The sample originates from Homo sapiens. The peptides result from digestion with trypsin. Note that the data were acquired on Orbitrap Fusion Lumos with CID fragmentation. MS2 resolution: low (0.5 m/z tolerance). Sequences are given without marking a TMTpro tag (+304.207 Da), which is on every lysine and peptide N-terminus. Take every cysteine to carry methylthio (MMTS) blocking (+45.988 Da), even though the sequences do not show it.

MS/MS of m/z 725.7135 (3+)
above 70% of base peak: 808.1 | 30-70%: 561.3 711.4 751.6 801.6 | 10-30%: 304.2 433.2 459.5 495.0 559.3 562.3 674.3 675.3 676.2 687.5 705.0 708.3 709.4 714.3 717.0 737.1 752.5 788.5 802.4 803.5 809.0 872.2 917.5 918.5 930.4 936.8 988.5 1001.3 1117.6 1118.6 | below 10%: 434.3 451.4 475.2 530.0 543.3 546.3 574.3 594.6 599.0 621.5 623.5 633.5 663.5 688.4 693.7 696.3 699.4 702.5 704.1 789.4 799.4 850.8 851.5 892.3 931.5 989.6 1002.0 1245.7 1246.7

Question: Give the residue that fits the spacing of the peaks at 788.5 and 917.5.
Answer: Observed 129.0, residue mass 129.0, matched to glutamate (E).

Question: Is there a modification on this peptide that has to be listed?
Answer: None.

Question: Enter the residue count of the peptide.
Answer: Residues: 15.

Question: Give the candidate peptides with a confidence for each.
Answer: {"LQELEAEQQQIQEER": "99%"}

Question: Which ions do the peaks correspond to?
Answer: 808.1 (b11++), 561.3 (y4), 751.6 (b10++), 433.2 (y3), 917.5 (b5), 802.4 (y6), 674.3 (y5), 687.5 (b9++), 936.8 (b13++), 559.3 (b7++), 930.4 (y7), 1001.3 (b14++), 562.3 (y4 M+1), 918.5 (b5 M+1), 872.2 (b12++), 304.2 (y2), 988.5 (b6), 1117.6 (b7), 788.5 (b4), 803.5 (y6 M+1), 546.3 (b2), 543.3 (y4-H2O), 434.3 (y3 M+1), 623.5 (b8++), 931.5 (y7 M+1), 989.6 (b6 M+1), 530.0 (y8++), 1245.7 (b8), 1246.7 (b8 M+1), 789.4 (b4 M+1)

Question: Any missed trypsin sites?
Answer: No missed cleavages.

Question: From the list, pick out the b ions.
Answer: b2, b4, b5, b6, b7, b8, b9, b10, b11, b12, b13 and b14.

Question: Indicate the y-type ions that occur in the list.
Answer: y2, y3, y4, y5, y6, y7 and y8.